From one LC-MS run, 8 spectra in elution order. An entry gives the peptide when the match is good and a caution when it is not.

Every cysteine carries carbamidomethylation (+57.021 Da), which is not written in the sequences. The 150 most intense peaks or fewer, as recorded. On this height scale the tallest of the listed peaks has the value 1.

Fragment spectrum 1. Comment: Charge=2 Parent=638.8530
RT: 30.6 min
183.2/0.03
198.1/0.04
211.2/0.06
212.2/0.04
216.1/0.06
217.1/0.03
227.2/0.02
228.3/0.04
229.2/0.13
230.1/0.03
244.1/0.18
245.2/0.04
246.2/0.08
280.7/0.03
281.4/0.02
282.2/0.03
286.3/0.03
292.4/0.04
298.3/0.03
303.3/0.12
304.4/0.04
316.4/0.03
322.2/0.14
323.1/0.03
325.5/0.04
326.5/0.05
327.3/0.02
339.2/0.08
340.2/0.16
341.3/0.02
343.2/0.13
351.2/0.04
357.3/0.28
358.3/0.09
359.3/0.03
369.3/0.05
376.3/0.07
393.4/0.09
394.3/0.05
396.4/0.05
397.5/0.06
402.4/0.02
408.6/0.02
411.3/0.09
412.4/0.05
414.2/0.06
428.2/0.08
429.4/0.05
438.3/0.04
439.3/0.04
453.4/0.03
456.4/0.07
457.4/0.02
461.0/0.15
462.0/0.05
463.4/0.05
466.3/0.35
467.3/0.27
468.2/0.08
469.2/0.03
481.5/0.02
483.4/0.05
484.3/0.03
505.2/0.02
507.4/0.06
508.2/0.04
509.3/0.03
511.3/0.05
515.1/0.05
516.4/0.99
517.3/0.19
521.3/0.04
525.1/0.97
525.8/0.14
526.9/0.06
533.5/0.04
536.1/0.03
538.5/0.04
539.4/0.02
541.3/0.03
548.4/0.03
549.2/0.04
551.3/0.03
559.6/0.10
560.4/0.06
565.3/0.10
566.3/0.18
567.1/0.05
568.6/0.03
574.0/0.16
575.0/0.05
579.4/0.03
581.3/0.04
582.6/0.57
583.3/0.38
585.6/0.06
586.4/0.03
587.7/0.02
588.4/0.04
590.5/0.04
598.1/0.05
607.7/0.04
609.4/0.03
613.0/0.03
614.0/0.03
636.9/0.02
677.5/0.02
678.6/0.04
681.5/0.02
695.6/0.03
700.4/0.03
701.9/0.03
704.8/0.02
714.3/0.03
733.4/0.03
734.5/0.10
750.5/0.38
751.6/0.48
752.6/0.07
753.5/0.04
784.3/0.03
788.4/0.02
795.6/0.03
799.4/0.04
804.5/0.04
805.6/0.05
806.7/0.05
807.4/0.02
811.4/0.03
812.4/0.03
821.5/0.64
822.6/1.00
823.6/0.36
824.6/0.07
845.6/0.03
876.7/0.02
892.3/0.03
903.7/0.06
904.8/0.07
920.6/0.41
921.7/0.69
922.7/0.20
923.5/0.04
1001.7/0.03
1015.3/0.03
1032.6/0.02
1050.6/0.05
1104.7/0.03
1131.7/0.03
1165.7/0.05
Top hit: LN(deam)QVANAVYKR, 0.80; or LNQ(deam)VANAVYKR, 0.15
The fragments leave the site open.
Peak labels, taking the likeliest candidate: y(2) (303.3); y(3) (466.3); y(4) (565.3); y(6) (750.5); y(7) (821.5); y(7)²⁺ (411.3); y(8) (920.6); y(8)²⁺ (461.0); y(9)²⁺ (525.1); y(10)²⁺ (582.6); b(2) (229.2); b(3) (357.3); b(4) (456.4); b(8) (811.4); y(4)-NH3 (548.4); y(7)-NH3 (804.5); b(2)-H2O (211.2); b(3)-H2O (339.2); b(3)-NH3 (340.2); b(4)-H2O (438.3); b(4)-NH3 (439.3); b(3) isotope (358.3); b(4) isotope (457.4)

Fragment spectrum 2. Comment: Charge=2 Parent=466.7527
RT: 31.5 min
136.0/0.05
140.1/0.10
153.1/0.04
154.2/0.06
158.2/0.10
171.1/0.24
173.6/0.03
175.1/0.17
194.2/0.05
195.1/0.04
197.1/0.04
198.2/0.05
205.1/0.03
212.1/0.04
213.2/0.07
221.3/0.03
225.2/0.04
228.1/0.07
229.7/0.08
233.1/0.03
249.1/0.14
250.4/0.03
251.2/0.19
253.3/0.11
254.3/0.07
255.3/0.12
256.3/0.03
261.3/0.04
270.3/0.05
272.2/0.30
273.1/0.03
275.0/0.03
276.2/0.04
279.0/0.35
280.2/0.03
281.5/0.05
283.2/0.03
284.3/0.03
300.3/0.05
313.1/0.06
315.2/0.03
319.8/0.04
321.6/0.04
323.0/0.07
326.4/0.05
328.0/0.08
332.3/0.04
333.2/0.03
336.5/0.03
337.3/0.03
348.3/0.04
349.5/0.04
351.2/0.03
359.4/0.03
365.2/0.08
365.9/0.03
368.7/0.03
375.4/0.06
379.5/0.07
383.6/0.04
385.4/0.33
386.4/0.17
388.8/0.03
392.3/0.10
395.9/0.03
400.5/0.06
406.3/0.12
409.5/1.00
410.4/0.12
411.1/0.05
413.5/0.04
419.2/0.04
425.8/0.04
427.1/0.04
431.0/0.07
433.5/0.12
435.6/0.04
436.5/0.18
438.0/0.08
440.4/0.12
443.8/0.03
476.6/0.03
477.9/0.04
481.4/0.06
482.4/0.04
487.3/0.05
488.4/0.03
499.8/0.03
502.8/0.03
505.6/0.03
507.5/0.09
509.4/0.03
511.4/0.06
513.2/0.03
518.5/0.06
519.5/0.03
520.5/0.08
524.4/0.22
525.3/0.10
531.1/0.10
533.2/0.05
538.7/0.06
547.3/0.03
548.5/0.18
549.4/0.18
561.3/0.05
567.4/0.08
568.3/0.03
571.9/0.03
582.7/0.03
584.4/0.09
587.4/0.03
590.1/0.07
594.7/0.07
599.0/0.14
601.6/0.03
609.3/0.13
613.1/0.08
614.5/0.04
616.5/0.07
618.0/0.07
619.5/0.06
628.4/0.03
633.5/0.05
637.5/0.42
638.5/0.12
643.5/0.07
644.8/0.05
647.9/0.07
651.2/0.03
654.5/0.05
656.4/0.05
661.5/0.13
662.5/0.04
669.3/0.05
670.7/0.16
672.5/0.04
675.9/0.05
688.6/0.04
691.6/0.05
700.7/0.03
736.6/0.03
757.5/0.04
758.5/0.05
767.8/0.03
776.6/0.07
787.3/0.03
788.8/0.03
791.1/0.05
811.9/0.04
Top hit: DM(diox)LRLPR, 0.90
Mods: dioxidation on M2; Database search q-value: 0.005; Residues whose order the peaks leave open: none
Peak labels: y(1) (175.1); y(2) (272.2); y(3) (385.4); y(5)²⁺ (328.0); y(6)²⁺ (409.5); b(2) (279.0); b(3) (392.3); b(4) (548.5); b(5) (661.5); b(6) (758.5); y(1)-NH3 (158.2); y(2)-NH3 (255.3); y(4)-NH3 (524.4); y(5)-NH3 (637.5); a(2) (251.2); y(4)-NH3 isotope (525.3); y(5)-NH3 isotope (638.5); b(5) isotope (662.5)

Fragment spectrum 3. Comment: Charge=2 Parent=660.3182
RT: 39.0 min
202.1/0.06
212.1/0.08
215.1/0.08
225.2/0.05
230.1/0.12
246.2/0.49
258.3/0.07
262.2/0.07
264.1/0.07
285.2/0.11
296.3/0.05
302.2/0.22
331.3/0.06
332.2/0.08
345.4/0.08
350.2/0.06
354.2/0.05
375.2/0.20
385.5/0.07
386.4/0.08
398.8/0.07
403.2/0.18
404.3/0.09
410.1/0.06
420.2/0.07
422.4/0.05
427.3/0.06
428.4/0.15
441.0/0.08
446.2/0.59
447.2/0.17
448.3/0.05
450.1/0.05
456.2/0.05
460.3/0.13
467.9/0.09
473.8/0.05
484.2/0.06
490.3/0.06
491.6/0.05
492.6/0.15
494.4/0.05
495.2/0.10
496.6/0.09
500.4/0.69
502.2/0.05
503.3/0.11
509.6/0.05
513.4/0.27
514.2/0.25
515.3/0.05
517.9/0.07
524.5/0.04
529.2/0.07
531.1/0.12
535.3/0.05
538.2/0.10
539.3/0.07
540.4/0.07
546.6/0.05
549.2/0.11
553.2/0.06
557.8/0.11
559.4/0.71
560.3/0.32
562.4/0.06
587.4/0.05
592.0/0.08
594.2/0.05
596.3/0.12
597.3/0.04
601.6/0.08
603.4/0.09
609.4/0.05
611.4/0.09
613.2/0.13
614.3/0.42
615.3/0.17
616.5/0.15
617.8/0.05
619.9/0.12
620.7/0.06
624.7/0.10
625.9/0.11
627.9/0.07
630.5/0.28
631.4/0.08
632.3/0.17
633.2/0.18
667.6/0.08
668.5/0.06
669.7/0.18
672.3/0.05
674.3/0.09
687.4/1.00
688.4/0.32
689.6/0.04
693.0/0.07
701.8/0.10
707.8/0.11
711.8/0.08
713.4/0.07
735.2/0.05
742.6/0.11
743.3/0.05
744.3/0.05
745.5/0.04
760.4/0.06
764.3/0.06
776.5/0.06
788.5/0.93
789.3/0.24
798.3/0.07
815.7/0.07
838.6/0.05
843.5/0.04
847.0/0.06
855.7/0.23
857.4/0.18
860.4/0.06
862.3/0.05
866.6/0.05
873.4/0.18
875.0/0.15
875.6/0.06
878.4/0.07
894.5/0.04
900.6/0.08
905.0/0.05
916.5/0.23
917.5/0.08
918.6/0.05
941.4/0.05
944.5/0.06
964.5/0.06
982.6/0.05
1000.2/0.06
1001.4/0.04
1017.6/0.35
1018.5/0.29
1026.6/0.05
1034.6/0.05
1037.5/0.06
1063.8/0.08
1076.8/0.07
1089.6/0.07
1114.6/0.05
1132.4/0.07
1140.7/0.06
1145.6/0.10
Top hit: WDTQTGAIAEAR with an M+1 precursor, 0.90
Mods: none; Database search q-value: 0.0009; Residues whose order the peaks leave open: W1-D2, A11-R12
Peak labels: y(2) (246.2); y(4) (446.2); y(5) (559.4); y(6) (630.5); y(7) (687.4); y(8) (788.5); y(9) (916.5); y(10) (1017.6); b(2) (302.2); b(3) (403.2); b(4) (531.1); b(5) (632.3); b(7) (760.4); b(8) (873.4); b(9) (944.5); y(10)-H2O²⁺ (500.4); y(11)-H2O (1114.6); b(5)-H2O (614.3); b(6)-NH3 (672.3); b(7)-NH3 (743.3); a(4) (503.3); y(3) or a(3) (375.2); y(4) isotope (447.2); y(5) isotope (560.3); y(6) isotope (631.4); y(7) isotope (688.4); y(8) isotope (789.3); y(9) isotope (917.5)

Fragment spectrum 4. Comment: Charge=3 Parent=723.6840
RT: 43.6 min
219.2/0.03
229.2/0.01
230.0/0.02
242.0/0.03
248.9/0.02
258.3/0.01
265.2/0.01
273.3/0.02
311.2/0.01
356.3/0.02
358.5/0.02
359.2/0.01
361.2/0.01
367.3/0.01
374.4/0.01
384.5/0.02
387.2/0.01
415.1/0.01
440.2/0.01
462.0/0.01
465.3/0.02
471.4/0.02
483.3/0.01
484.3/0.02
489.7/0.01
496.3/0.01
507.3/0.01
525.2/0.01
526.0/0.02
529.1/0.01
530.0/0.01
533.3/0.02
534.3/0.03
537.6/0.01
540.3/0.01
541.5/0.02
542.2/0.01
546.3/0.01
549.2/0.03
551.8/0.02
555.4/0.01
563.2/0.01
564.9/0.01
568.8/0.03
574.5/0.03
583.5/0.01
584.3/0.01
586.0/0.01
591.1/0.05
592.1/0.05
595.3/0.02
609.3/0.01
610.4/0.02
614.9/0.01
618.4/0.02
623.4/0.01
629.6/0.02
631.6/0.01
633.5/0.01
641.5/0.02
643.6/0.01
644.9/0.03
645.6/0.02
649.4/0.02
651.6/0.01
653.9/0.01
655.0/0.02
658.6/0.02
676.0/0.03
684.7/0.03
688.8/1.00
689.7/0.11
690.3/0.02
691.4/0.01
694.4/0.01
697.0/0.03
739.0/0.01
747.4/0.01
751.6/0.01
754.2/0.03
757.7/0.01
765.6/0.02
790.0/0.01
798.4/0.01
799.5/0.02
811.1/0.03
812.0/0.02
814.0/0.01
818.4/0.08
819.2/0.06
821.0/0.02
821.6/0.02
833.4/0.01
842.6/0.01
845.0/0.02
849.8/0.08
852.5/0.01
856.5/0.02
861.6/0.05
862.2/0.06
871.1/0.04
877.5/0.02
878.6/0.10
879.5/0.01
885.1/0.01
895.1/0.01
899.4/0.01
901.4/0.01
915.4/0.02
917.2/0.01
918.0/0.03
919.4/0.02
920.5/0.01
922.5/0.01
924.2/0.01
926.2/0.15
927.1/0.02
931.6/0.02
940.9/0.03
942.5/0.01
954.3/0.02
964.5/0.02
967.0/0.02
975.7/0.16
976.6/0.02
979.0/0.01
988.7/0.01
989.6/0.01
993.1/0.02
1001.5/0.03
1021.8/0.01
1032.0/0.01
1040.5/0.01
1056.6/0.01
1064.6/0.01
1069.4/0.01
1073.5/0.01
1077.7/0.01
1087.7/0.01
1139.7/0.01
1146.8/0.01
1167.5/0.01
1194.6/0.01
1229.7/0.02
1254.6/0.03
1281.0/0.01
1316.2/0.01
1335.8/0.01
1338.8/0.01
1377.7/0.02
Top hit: AFVESGAQVVICDKDESTGR with an M+1 precursor, 0.45; or AFVESGAQ(deam)VVICDKDESTGR, 0.10
The extra dalton could be deamidation or an isotope peak.
Peak labels, taking the likeliest candidate: y(5) (549.2); y(17)²⁺ (926.2); y(18)²⁺ (975.7); b(2) (219.2); b(5) (534.3); b(6) (591.1); b(13)²⁺ (688.8)

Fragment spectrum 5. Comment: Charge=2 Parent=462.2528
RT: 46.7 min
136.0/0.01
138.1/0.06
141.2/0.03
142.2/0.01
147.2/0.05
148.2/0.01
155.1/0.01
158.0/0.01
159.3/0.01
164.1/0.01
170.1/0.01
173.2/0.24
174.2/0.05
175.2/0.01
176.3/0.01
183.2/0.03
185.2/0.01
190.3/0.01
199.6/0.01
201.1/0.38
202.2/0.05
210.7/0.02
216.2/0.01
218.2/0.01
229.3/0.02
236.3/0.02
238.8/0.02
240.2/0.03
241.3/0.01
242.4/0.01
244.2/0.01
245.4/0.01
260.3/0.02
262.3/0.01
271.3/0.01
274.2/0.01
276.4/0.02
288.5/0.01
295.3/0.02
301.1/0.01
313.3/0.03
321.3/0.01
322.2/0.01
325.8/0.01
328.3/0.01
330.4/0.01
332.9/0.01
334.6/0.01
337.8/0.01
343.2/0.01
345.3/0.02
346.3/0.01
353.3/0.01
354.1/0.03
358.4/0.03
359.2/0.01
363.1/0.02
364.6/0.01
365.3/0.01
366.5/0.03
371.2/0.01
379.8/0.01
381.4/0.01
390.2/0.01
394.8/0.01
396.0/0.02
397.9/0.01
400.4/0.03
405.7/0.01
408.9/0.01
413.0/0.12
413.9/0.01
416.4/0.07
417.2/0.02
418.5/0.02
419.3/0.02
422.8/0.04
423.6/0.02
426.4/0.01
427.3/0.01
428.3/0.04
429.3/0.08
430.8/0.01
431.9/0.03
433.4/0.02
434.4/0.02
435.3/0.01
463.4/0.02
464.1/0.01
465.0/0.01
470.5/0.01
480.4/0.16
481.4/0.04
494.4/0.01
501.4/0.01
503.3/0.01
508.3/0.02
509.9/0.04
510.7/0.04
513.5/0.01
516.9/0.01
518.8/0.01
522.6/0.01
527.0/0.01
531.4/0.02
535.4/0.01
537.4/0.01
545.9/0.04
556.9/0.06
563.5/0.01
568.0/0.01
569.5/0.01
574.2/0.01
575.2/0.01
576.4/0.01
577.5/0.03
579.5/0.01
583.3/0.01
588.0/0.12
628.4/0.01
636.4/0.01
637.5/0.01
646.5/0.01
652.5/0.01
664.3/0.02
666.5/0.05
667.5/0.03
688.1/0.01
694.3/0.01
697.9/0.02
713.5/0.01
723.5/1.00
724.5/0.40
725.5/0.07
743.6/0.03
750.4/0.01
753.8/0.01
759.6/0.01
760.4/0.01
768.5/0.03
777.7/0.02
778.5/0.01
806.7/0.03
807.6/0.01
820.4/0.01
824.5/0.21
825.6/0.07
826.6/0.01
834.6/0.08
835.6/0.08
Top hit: VTGWGYLK, 0.99
Mods: none; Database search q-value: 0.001; Residues whose order the peaks leave open: G5-L7
Peak labels: y(1) (147.2); y(4) (480.4); y(5) (666.5); y(6) (723.5); y(7) (824.5); y(7)²⁺ (413.0); b(2) (201.1); b(2)-H2O (183.2); b(3)-H2O (240.2); a(2) (173.2); y(4) isotope (481.4); y(6) isotope (724.5); y(7) isotope (825.6)

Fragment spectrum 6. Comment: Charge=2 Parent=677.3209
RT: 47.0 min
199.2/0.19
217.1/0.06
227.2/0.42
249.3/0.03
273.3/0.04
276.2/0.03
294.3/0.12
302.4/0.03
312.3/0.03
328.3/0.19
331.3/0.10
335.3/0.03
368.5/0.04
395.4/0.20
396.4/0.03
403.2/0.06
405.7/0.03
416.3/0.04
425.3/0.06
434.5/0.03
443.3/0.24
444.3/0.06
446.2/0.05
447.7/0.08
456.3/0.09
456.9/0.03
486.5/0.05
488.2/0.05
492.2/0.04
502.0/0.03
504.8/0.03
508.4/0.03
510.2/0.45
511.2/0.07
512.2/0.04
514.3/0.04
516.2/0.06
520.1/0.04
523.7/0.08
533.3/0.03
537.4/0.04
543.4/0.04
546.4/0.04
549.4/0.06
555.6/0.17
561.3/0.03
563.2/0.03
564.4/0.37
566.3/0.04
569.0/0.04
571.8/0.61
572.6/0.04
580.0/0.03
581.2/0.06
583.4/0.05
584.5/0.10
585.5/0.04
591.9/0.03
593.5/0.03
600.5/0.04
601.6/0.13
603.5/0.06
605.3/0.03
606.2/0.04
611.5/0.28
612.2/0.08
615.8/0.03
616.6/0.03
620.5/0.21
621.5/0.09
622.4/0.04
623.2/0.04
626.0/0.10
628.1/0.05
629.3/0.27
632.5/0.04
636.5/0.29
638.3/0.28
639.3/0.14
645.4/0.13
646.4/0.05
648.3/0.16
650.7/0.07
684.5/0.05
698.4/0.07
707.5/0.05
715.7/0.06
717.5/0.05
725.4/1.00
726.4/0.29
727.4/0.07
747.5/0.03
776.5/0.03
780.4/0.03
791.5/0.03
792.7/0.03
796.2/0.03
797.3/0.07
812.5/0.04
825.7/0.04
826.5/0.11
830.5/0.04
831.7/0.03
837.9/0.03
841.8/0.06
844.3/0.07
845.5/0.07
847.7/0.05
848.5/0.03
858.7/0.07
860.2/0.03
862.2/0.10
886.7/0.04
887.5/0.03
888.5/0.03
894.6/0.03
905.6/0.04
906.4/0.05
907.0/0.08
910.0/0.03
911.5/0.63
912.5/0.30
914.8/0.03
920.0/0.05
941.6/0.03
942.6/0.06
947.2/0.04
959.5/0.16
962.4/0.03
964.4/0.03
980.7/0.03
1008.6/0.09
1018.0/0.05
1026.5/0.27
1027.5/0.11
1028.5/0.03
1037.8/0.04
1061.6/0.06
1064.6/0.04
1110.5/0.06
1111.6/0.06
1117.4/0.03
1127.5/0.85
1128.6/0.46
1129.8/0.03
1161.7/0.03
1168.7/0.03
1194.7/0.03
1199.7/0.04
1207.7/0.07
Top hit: LLTDWSQDTM(ox)K, 0.99
Mods: oxidation on M10; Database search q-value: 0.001; Residues whose order the peaks leave open: M10-K11
Peak labels: y(2) (294.3); y(3) (395.4); y(4) (510.2); y(5) (638.3); y(6) (725.4); y(7) (911.5); y(7)²⁺ (456.3); y(8) (1026.5); y(9) (1127.5); y(9)²⁺ (564.4); b(2) (227.2); b(3) (328.3); b(4) (443.3); b(5) (629.3); b(8) (959.5); y(2)-H2O (276.2); b(4)-H2O (425.3); b(6)-H2O (698.4); b(7)-H2O (826.5); a(2) (199.2); y(3) isotope (396.4); b(4) isotope (444.3); y(4) isotope (511.2); y(5) isotope (639.3); y(6) isotope (726.4); y(7) isotope (912.5); y(8) isotope (1027.5); y(9) isotope (1128.6)

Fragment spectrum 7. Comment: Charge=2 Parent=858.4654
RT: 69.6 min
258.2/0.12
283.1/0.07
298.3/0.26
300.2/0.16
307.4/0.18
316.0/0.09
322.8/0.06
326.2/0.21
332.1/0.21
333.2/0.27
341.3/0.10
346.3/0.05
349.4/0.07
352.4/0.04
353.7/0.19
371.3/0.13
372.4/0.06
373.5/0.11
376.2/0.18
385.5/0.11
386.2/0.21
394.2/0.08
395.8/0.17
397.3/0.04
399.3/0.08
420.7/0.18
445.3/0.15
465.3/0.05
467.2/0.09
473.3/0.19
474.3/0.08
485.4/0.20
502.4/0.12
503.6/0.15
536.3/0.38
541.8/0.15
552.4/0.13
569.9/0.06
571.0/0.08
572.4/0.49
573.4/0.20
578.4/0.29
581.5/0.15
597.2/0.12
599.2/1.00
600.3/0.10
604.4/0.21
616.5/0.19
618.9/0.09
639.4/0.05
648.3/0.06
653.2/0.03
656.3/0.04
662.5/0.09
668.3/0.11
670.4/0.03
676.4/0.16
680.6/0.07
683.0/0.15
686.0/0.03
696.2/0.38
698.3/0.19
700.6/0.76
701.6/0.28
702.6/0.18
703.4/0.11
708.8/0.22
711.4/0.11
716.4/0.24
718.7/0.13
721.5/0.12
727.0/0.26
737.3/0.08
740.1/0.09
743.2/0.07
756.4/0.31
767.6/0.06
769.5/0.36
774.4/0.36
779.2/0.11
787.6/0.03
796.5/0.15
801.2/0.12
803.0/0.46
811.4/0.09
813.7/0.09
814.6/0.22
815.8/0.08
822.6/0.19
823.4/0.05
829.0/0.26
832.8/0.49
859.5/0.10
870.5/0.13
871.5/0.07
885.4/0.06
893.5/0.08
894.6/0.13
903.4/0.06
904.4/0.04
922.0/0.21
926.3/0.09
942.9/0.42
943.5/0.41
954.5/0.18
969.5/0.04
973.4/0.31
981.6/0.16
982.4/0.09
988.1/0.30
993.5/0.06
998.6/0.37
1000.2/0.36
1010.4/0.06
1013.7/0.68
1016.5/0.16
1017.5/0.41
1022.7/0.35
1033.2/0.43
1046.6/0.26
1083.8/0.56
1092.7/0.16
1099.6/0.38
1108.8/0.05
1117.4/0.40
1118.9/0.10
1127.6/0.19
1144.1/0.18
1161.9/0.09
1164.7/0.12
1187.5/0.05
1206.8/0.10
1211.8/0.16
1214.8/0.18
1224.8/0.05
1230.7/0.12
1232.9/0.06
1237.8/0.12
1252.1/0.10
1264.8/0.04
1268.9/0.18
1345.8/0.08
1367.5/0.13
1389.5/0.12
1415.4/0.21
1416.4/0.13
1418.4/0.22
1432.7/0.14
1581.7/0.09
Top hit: VALSNW(diox)AELTPELLK, 0.85
Mods: dioxidation on W6; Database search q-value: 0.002; From protein: Rhophilin associated tail protein 1 (ROPN1, I3LT05); Residues whose order the peaks leave open: V1-L3, L13-K15
Peak labels: y(3) (373.5); y(4) (502.4); y(5) (599.2); y(6) (700.6); y(7) (813.7); y(8) (942.9); y(9) (1013.7); y(10)²⁺ (616.5); y(11) (1345.8); y(12) (1432.7); b(4) (371.3); b(5) (485.4); b(7) (774.4); b(8) (903.4); b(9) (1016.5); b(10) (1117.4); b(5)-H2O (467.2); b(7)-H2O (756.4); b(8)-H2O (885.4); b(9)-H2O (998.6); b(10)-H2O (1099.6); b(11) or y(10)-NH3 (1214.8); y(5) isotope (600.3); y(6) isotope (701.6); b(8) isotope (904.4)

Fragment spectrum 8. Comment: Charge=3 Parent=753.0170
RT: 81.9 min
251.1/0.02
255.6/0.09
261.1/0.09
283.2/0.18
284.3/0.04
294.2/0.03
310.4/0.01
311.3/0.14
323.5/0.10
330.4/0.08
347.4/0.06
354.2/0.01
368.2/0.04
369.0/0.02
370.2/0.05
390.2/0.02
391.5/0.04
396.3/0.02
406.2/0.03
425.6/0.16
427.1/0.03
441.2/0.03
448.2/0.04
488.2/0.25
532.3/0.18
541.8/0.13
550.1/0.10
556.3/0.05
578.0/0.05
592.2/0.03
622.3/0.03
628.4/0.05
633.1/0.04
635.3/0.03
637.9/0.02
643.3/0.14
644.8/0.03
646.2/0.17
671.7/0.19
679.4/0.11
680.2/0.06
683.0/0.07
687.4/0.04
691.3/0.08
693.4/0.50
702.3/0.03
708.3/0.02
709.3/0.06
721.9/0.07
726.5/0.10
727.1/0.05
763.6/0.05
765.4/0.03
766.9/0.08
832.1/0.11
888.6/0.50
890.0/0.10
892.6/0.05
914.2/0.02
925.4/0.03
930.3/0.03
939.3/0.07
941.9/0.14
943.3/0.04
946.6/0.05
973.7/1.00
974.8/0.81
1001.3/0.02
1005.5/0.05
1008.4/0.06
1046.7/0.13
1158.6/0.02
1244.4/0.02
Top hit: FYGLDLYGGLRM(ox)DFWCAR with an M+1 precursor, 0.98
Mods: oxidation on M12; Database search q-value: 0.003; Residues whose order the peaks leave open: F1-Y2, D5-L6, Y7-L10, M12-D13, C16-R18
Peak labels: y(3) (406.2); y(4) (592.2); y(5)²⁺ (370.2); y(7) (1001.3); y(14)²⁺ (888.6); y(16)²⁺ (973.7); b(2) (311.3); b(3) (368.2); b(6) (709.3); b(10)²⁺ (550.1); b(11)²⁺ (628.4); b(6)-H2O (691.3); a(2) (283.2)

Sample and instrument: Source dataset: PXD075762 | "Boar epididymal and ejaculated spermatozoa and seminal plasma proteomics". Sample organism: Sus scrofa domesticus. Conditions of this sample: strain: Pietrain; material: epididymal spermatozoa; health: mature fertile; fraction: gel band 15; extract: SDS extraction, SDS-PAGE in-gel tryptic digest. Proteins were digested with trypsin. Mass spectrometer LTQ Orbitrap Velos, fragmentation CID. Fragments were measured at unit resolution, so match them within 0.5 m/z.